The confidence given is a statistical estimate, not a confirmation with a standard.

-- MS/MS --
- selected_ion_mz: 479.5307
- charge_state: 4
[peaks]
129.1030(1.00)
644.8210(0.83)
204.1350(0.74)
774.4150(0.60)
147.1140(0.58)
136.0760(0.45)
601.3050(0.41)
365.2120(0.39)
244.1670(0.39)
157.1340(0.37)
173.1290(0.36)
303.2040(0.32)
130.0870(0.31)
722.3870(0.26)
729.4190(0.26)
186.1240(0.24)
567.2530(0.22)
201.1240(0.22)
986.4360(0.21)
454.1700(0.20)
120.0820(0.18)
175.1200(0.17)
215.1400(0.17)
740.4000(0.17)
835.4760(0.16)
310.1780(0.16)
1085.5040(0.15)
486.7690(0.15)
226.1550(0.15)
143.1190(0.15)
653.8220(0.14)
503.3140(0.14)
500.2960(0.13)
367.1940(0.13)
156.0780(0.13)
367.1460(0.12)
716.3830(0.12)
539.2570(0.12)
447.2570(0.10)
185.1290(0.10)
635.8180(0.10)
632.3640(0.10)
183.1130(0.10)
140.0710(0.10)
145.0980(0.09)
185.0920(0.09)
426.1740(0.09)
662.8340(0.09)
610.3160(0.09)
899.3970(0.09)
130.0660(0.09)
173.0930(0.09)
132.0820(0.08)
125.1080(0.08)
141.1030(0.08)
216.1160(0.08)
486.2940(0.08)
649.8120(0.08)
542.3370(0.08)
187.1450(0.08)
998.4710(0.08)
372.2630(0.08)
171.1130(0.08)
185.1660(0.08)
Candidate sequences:
1. [Carbamidomethyl]-LNKYGRPLLGC[Carbamidomethyl]TIKPK (prob. 0.30)
2. LNK[Carbamidomethyl]YGRPLLGC[Carbamidomethyl]TIKPK (prob. 0.10)
3. other (prob. 0.60)
The fragments leave the site open.
Identified fragments (top candidate): {"129.1030": "y1-H2O", "130.0870": "y1-NH3", "136.0760": "imm Y", "143.1190": "a1", "147.1140": "y1", "171.1130": "b1", "226.1550": "y2-H2O", "244.1670": "y2", "372.2630": "y3", "500.2960": "b8²⁺"}

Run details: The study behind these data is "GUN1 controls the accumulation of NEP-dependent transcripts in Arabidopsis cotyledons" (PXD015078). The sample comes from Arabidopsis thaliana. The enzyme used for digestion was trypsin. Analysis was carried out on Q Exactive.